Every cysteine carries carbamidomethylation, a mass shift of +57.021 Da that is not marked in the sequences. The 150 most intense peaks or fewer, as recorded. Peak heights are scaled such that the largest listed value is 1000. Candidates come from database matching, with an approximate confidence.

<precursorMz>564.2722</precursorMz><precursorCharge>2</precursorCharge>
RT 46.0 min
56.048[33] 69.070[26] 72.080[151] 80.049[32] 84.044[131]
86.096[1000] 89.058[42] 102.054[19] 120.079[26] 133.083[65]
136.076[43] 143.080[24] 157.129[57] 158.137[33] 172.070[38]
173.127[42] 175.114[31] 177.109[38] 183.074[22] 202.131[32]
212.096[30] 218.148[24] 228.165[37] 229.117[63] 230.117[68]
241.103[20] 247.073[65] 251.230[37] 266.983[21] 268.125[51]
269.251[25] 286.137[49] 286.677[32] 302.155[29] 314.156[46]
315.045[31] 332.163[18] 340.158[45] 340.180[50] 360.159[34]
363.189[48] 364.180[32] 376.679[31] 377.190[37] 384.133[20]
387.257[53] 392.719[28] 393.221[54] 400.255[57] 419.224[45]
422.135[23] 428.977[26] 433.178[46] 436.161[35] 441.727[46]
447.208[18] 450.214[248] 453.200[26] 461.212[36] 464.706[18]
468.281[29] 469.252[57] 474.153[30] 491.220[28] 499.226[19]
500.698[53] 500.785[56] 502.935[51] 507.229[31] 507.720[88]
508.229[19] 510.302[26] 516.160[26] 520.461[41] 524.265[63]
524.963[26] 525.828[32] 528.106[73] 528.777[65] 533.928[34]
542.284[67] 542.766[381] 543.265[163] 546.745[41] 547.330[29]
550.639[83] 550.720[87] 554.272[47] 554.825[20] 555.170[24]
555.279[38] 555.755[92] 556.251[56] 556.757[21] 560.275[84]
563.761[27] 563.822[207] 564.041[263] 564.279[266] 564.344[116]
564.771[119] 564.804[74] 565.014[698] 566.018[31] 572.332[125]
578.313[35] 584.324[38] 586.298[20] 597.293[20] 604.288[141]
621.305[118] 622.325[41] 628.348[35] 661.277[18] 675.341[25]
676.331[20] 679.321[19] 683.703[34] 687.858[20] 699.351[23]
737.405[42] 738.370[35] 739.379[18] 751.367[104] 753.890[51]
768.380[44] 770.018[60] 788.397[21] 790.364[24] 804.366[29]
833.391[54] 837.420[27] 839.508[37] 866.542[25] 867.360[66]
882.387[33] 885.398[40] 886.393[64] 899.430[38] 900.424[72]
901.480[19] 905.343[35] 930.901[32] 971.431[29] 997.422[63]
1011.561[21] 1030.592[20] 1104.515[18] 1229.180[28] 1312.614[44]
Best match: IDMFK[+43.0058]GSMR
Est. probability: 85%
Modified residues: carbamylation on K5 | Molecular formula: C47H78N14O14S2 | Calculated monoisotopic mass: 1126.5263 Da | Explained intensity: 24% | Bonds covered: 5 of 8 | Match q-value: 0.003 | From protein: Single-stranded DNA binding protein Ssb-like OB fold domain-containing protein (L484_027775, W9RCR1) | Position in protein: 112-120 | Precursor neutral mass: 1126.530 Da
Peak annotations: 86.10 imm(L/I), 120.08 imm(F), 229.12 b2, 302.16 y5-18^2, 332.16 a3, 360.16 b3, 433.18 y4-17, 450.21 y4, 507.23 b4, 507.72 y8^2, 508.23 b4 M+1, 555.76 parent-17^2, 604.29 y5-17, 621.31 y5, 751.37 y6-17, 768.38 y6, 804.37 b7-18, 882.39 y7-17, 899.43 y7, 997.42 y8-17

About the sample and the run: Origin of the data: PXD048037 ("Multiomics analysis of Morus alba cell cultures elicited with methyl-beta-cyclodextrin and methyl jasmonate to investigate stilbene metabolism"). Taxonomy: Morus alba. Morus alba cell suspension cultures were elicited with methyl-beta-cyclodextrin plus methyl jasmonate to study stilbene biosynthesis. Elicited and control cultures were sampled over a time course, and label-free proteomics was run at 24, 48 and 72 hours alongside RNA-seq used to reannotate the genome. Cleaved with trypsin. Tandem mass spectra were obtained on 6550 iFunnel Q-TOF LC/MS by means of CID fragmentation.